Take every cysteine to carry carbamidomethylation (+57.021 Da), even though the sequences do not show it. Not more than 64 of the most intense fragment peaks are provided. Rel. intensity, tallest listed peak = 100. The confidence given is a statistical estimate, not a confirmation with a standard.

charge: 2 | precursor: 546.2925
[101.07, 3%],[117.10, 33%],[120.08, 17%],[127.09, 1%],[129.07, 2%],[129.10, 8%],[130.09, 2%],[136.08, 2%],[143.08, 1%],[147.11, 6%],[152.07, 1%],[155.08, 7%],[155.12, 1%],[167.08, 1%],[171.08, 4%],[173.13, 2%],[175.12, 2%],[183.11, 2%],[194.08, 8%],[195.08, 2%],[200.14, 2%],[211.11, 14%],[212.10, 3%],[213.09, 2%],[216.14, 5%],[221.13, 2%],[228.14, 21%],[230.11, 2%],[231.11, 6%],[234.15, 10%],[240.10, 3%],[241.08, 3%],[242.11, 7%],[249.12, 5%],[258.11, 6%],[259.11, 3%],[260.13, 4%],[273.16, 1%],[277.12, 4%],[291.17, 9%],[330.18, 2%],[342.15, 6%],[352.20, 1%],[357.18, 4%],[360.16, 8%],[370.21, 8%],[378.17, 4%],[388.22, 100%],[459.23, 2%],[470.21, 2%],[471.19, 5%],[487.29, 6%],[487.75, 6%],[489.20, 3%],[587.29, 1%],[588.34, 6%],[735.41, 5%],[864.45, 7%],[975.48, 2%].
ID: VQEFTVPGSK (firm)
Modifications: none
Calculated mass: 1090.5659 Da
Share of listed intensity explained: 77%
Bonds covered: 8 of 9
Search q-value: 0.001
Species: Homo sapiens
Specificity: one end was not made by the enzyme
Ion assignments:
101.07: Imm-Q
120.08: Imm-F
127.09: internal PG-CO
129.10: y1-H2O
130.09: y1-NH3
147.11: y1
155.08: internal PG
200.14: a2
211.11: b2-NH3
216.14: y2-H2O
221.13: internal FT-CO
228.14: b2
230.11: internal QE-CO
231.11: internal FT-H2O
234.15: y2
240.10: internal QE-H2O
242.11: internal PGS
249.12: internal FT
258.11: internal QE
259.11: internal EF-H2O
273.16: y3-H2O
277.12: internal EF
291.17: y3
357.18: b3
360.16: internal EFT-H2O
370.21: y4-H2O
378.17: internal EFT
388.22: y4
487.29: y5
487.75: y9-H2O 2+
587.29: b5-H2O
588.34: y6
735.41: y7
864.45: y8
975.48: y9-NH3

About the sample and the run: The sample material stems from Homo sapiens. Sample details: material: articular cartilage; extract: deep zone. The peptides result from digestion with trypsin. Which instrument? Q Exactive.